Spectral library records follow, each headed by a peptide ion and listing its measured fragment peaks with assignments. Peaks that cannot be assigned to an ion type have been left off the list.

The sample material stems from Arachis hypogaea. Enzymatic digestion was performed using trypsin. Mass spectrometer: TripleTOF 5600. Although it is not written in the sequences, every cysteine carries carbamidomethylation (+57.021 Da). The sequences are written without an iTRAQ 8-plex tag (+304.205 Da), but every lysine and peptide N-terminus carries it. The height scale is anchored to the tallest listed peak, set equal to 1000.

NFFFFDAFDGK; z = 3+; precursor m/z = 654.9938
-----
x: 305.208 int: 191 annotation: cleaved tag
x: 410.169 int: 128 annotation: internal FFD
x: 419.253 int: 1000 annotation: b1
x: 451.316 int: 334 annotation: y1
x: 508.344 int: 415 annotation: y2
x: 538.331 int: 580 annotation: a2
x: 566.315 int: 936 annotation: b2
x: 623.373 int: 603 annotation: y3
x: 685.381 int: 287 annotation: a3
x: 713.393 int: 545 annotation: b3
x: 770.417 int: 308 annotation: y4
x: 860.456 int: 375 annotation: b4
x: 1122.554 int: 144 annotation: b6
-----
ID confidence: 0.99